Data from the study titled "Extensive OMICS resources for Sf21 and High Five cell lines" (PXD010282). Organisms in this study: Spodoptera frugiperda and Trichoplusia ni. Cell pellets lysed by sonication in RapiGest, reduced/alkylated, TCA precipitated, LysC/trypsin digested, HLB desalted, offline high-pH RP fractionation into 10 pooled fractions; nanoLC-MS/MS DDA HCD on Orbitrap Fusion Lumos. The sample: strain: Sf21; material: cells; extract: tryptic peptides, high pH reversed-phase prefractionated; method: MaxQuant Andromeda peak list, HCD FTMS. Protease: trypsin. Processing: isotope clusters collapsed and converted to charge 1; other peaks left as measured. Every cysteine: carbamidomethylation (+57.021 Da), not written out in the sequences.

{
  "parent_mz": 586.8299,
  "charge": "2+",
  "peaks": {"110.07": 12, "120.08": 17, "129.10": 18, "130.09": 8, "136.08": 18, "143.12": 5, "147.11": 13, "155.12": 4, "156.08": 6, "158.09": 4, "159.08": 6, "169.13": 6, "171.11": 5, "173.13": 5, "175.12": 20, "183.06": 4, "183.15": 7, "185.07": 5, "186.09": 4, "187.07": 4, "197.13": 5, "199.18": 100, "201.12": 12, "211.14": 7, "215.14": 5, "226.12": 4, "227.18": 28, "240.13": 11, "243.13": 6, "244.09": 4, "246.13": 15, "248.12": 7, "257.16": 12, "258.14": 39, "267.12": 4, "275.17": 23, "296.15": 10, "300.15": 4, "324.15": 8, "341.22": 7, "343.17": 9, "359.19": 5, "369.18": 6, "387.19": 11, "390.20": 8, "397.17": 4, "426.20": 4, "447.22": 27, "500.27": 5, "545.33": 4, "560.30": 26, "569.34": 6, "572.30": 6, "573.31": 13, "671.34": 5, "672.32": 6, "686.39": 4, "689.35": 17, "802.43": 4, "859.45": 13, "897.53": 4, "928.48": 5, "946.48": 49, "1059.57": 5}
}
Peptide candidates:
1. LLSGLELGDQK: 0.99
Elemental formula: C51H89N13O18; Monoisotopic mass: 1171.6449 Da; Mass error: +0.3 ppm; Intensity explained: 64%; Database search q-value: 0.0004
Marked peaks:
ion	m/z
y1-H2O	129.10
y1-NH3	130.09
int GL-CO	143.12
y1	147.11
int GL	171.11
int LS-CO	173.13
a2	199.18
int LS	201.12
int LE-CO	215.14
b2	227.18
int LE	243.13
int DQ	244.09
y2-H2O	257.16
y2-NH3	258.14
y2	275.17
int GLE	300.15
int SGLE	387.19
y3	390.20
y4	447.22
y5	560.30
y6-H2O	671.34
y6-NH3	672.32
y6	689.35
y7	802.43
y8	859.45
y9-H2O	928.48
y9	946.48
y10	1059.57